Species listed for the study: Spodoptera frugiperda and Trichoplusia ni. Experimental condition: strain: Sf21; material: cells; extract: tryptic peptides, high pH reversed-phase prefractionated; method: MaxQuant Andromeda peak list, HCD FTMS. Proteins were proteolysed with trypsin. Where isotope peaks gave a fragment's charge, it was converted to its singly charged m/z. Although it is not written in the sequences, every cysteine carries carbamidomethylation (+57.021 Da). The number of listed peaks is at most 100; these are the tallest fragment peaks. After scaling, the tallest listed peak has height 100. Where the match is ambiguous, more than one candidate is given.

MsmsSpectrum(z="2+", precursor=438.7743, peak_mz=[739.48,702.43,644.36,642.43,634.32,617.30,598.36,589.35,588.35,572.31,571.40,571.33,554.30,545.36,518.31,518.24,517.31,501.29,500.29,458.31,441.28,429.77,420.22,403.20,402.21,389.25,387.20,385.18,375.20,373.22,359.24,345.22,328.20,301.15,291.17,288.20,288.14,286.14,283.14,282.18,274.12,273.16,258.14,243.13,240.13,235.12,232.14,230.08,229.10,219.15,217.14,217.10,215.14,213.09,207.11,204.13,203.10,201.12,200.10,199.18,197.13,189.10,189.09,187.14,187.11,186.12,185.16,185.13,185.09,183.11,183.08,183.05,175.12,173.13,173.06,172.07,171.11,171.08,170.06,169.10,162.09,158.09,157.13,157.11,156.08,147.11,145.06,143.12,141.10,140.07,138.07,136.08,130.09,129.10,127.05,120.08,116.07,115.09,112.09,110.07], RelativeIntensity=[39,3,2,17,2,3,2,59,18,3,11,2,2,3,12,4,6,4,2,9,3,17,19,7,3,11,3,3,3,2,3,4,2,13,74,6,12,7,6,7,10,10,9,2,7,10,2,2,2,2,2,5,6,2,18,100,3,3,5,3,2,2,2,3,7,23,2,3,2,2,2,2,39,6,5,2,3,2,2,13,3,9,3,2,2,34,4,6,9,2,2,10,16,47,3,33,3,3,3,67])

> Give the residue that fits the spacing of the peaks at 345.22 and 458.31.
Measured gap 113.09 versus residue mass 113.08: a match to leucine or isoleucine (L/I).

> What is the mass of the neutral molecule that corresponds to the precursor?
Take the m/z, subtract 1.00728, multiply what remains by 2, and you get 875.534 Da.

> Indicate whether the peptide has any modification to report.
No, nothing to report.

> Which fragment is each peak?
| m/z | ion |
|---|---|
| 175.12 | y1 |
| 288.20 | y2 |
| 345.22 | y3 |
| 458.31 | y4 |
| 642.43 | y6 |
| 739.48 | y7 |
| 235.12 | b2 |
| 589.35 | b6 |
| 702.43 | b7 |
| 157.11 | y1-H2O |
| 158.09 | y1-NH3 |
| 328.20 | y3-NH3 |
| 441.28 | y4-NH3 |
| 288.14 | b3-H2O |
| 429.77 | precursor-H2O++ |
| 282.18 | internal PAI |
| 110.07 | immonium H |
| 112.09 | immonium R-NH3 |

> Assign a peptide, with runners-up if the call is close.
HPAILGLR
How sure: 0.99
Lower-ranked matches: -

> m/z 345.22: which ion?
m/z 345.22 is y3: the last 3 residues (GLR), charge 1+.

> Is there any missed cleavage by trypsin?
Zero.

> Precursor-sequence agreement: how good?
The calculated m/z comes out at 438.7743, for an error of -0.1 ppm.

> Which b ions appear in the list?
b2, b6 and b7.